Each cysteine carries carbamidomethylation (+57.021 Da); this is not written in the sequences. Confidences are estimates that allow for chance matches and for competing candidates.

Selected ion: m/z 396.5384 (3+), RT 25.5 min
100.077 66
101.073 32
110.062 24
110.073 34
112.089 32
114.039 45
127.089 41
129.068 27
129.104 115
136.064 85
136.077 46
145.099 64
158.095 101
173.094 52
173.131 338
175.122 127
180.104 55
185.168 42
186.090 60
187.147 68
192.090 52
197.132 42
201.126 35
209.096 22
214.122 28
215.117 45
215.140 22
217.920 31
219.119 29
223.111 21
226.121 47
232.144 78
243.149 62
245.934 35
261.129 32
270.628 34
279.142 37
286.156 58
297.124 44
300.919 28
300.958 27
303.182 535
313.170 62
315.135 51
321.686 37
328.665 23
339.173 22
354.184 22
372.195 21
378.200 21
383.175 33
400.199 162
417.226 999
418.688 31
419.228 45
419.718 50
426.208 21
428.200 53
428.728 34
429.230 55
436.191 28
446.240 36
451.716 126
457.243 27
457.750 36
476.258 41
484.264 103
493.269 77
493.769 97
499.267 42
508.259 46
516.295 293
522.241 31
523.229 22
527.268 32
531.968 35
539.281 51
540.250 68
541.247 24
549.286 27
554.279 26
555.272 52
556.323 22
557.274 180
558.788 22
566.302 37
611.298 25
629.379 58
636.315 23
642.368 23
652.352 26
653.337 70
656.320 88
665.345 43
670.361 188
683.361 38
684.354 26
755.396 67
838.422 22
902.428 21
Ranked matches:
* ATIM(ox)VTHDQR 99%
Chemical formula: C48H82N16O17S
Calculated mass: 1186.5765 Da
Explained intensity: 26%
Bonds covered: 8 of 9
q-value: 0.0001
Measured neutral mass: 1186.593 Da
Order taken from the database: H7-D8
Assigned peaks: 175.122: y1, 303.182: y2, 555.272: y4, 656.320: y5, 328.665: y5^2, 755.396: y6, 378.200: y6^2, 902.428: y7, 451.716: y7^2, 508.259: y8^2, 558.788: y9^2, 173.094: b2, 158.095: y1-17, 286.156: y2-17, 400.199: y3-18, 419.718: y7-64^2, 476.258: y8-64^2, 145.099: a2, 101.073: immonium Q, 110.073: immonium H, 112.089: immonium R-17

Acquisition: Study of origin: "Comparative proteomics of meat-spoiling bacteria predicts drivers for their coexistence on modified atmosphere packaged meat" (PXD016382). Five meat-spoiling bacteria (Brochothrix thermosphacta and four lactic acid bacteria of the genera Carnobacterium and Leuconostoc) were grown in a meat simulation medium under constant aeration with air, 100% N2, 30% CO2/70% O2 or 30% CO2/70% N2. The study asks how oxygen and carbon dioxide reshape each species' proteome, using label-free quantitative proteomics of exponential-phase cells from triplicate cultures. Experimental condition: material: bacterial cells; medium: meat simulation medium; time: exponential growth phase. Proteolysis was carried out with trypsin. How were the spectra acquired? On Q Exactive HF-X, using HCD.